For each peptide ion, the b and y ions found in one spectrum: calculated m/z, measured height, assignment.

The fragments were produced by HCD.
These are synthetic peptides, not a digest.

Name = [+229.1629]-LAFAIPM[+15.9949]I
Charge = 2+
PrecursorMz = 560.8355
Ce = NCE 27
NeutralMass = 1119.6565
# Ion m/z | Abund | label
376.190 | 999 | y3
745.481 | 949 | b5
632.397 | 370 | b4
561.360 | 170 | b3
279.137 | 60 | y2
414.291 | 50 | b2
343.254 | 20 | b1
132.102 | 10 | y1
989.569 | 10 | b7
//

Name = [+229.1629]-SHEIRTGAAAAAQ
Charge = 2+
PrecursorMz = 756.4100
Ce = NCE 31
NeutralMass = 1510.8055
# Ion m/z | Abund | label
683.375 | 999 | b12++
647.857 | 749 | b11++
612.338 | 340 | b10++
583.304 | 270 | b3
929.516 | 250 | y10
147.076 | 240 | y1
317.202 | 180 | b1
218.114 | 170 | y2
1195.618 | 160 | y12
576.820 | 130 | b9++
454.261 | 80 | b2
1058.559 | 80 | y11
1365.744 | 80 | b12
1294.707 | 70 | b11
289.151 | 60 | y3
1223.669 | 60 | b10
541.301 | 50 | b8++
816.432 | 50 | y9
1152.632 | 50 | b9
696.388 | 40 | b4
360.188 | 30 | y4
852.489 | 30 | b5
1081.595 | 30 | b8
505.783 | 20 | b7++
//

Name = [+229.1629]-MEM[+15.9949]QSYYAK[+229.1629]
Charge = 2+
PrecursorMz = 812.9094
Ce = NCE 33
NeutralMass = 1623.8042
# Ion m/z | Abund | label
490.253 | 999 | b2
376.276 | 959 | y1
447.313 | 849 | y2
361.211 | 689 | b1
610.376 | 679 | y3
860.472 | 659 | y5
773.440 | 529 | y4
988.530 | 340 | y6
637.289 | 210 | b3
852.379 | 160 | b5
765.347 | 140 | b4
1015.443 | 130 | b6
1135.566 | 90 | y7
1264.608 | 90 | y8
1178.506 | 80 | b7
1249.543 | 80 | b8
//

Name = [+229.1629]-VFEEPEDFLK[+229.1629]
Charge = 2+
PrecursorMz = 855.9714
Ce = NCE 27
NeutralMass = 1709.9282
# Ion m/z | Abund | label
734.392 | 999 | b4
636.428 | 899 | y3
977.551 | 869 | y6
329.239 | 749 | b1
1075.515 | 519 | b7
605.350 | 490 | b3
376.276 | 460 | y1
1382.704 | 250 | y9
476.307 | 240 | b2
1106.593 | 180 | y7
489.360 | 130 | y2
751.455 | 130 | y4
1235.636 | 130 | y8
960.488 | 120 | b6
1222.583 | 100 | b8
1335.667 | 90 | b9
489.279 | 40 | y6++
//